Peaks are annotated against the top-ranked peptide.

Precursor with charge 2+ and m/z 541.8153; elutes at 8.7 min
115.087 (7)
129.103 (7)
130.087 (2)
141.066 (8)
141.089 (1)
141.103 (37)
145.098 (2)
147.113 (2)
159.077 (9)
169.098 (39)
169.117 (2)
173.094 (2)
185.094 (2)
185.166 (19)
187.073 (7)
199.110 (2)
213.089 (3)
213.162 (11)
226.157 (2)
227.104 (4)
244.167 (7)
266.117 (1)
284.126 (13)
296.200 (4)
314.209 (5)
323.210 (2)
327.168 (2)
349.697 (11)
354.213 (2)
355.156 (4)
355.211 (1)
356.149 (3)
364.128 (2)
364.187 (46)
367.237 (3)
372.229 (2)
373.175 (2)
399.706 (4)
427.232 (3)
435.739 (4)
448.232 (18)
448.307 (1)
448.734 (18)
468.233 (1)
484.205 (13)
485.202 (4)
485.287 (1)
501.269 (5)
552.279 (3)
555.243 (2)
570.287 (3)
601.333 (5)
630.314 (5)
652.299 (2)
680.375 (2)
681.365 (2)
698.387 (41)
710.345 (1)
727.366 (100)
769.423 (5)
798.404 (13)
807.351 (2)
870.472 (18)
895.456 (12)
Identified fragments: y(1) at 147.11, y(5) at 601.33, y(6) at 698.39, y(6)++ at 349.70, y(7) at 769.42, y(8) at 870.47, y(8)++ at 435.74, b(2) at 213.16, b(3) at 314.21, y(1)-H2O at 129.10, y(1)-NH3 at 130.09, y(6)-H2O at 680.38, y(6)-NH3 at 681.37, b(3)-H2O at 296.20, b(4)-H2O at 367.24, a(2) at 185.17, PPK internal at 323.21, PPKND internal at 552.28
Candidates: {"LVTAPPKNDK": 0.99}
Modified residues: none
Molecular formula: C48H83N13O15
Precursor error: +2.7 ppm
Share of listed intensity explained: 25%
Bond coverage: 5 of 9
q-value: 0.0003
Source protein: AAA domain-containing protein (C3Y92_09495, A0A4P6HJQ3)
Residues: 223-232
Neutral mass: 1081.616 Da
Order not fixed by the main ion series: L1-V2, P6-D9
Likely also present: ADPAPEEQPK, charge 2, m/z 541.26; its peaks: b(2) at 187.07, y(2) at 244.17, b(3) at 284.13, y(3) at 372.23, y(4) at 501.27, y(5) at 630.31, y(6) at 727.37, y(7) at 798.40, y(8) at 895.46

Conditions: Recorded for this sample: material: cells; genotype: wild type; treatment: electron donor: methanol; dose: 20 mM; medium: sulfate basal medium with cobalt and vitamin B12; time: mid-exponential phase. Peptides were produced with trypsin as the protease. Fragmentation was carried out by HCD, with Orbitrap Exploris 480 as the instrument.